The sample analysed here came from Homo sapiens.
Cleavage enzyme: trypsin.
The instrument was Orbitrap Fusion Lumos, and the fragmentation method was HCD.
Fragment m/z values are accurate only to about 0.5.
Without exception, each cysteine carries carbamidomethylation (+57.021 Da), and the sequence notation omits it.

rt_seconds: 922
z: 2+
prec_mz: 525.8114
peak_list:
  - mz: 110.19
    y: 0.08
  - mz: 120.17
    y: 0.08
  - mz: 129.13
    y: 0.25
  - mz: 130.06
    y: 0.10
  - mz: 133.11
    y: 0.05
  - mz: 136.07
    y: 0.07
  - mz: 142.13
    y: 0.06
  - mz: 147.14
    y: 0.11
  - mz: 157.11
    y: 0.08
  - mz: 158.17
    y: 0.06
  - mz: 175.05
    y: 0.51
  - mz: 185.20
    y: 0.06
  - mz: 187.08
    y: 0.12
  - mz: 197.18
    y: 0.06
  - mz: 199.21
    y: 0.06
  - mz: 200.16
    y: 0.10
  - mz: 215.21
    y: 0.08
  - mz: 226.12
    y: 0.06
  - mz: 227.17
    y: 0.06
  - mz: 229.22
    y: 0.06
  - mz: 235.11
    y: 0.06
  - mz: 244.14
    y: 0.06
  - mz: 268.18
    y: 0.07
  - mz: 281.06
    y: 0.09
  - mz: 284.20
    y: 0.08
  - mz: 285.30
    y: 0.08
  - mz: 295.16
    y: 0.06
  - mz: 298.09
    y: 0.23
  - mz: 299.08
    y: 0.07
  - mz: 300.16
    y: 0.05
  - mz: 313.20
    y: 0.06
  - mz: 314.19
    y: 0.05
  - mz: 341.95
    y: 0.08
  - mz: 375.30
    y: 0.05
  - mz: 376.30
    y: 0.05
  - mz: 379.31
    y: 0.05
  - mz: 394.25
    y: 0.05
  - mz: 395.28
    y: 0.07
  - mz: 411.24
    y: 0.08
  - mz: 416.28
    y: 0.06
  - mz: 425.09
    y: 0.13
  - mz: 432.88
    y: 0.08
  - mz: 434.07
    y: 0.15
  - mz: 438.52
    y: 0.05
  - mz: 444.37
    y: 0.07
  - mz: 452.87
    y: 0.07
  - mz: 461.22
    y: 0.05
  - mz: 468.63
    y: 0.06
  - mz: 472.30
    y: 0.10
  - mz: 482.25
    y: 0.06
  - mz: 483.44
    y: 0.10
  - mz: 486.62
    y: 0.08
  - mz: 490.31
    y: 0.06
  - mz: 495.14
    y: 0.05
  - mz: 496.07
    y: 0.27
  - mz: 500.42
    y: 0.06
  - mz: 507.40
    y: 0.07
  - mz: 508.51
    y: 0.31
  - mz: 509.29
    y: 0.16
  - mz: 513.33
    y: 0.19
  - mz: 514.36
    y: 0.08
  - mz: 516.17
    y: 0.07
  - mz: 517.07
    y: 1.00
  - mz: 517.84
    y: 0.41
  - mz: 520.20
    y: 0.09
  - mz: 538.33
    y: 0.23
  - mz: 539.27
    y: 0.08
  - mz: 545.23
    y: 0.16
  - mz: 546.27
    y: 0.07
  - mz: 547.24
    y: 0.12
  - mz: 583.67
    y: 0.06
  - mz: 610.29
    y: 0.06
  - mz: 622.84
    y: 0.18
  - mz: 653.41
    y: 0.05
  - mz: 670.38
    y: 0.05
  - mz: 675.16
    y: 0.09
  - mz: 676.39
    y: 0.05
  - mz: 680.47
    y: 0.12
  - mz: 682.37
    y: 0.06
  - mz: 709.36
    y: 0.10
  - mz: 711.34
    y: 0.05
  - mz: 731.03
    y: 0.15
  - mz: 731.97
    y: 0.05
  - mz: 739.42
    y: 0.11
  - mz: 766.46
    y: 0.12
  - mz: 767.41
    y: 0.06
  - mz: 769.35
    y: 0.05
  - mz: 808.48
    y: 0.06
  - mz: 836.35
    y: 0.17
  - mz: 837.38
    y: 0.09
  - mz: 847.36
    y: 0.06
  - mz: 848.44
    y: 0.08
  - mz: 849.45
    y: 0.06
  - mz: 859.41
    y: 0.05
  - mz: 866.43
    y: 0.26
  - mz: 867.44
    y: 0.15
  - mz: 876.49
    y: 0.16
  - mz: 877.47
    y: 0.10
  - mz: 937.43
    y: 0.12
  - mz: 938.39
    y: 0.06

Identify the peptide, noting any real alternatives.
QRIDLLHR 0.99

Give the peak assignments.
mz,ion
175.05,y(1) +R
538.33,y(4) +LLH
653.41,y(5) +D
766.46,y(6) +I
513.33,b(4)
739.42,b(6) +LL
876.49,b(7) +H
157.11,y(1)-H2O
295.16,y(2)-NH3
268.18,b(2)-NH3
859.41,b(7)-NH3
517.07,precursor-H2O++
110.19,Imm-H
514.36,b(4) isotope
539.27,y(4) isotope
767.41,y(6) isotope
877.47,b(7) isotope

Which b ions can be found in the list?
b4, b6 and b7.

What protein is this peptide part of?
Dystroglycan 1 (DAG1, Q14118), residues 206 to 213.